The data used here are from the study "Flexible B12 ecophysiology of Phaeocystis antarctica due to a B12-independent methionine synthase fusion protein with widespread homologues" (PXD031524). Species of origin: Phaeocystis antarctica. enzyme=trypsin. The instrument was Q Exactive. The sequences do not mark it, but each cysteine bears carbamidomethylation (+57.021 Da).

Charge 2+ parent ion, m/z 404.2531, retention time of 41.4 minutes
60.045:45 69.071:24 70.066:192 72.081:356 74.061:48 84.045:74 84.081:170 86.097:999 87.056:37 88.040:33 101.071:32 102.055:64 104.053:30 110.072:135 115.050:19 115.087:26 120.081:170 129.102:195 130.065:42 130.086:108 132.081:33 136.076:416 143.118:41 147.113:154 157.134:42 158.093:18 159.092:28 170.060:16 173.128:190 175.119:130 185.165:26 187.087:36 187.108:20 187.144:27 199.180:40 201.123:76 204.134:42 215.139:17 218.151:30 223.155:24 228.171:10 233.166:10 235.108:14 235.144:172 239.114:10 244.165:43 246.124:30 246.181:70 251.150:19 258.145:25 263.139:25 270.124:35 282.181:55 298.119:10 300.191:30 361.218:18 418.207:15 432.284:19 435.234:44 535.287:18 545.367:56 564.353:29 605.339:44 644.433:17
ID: YVLSVVK
Estimated confidence: almost certain, 98%
Modified residues: none
Theoretical neutral mass: 806.4902 Da
Precursor error: +1.8 ppm
Backbone bonds with an ion: 5 of 6
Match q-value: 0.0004
Organism: Phaeocystis antarctica
Neutral mass: 806.492 Da
Peak labels: 60.045 -> S immonium, 72.081 -> V immonium, 84.081 -> K-17 immonium, 86.097 -> L/I immonium, 129.102 -> y1-18, 130.086 -> y1-17, 136.076 -> Y immonium, 147.113 -> y1, 173.128 -> LS-28 internal, 187.108 -> SV internal, 201.123 -> LS internal, 228.171 -> y2-18, 235.144 -> a2, 246.181 -> y2, 263.139 -> b2, 282.181 -> VLS-18 internal, 300.191 -> VLS internal, 432.284 -> y4, 545.367 -> y5, 644.433 -> y6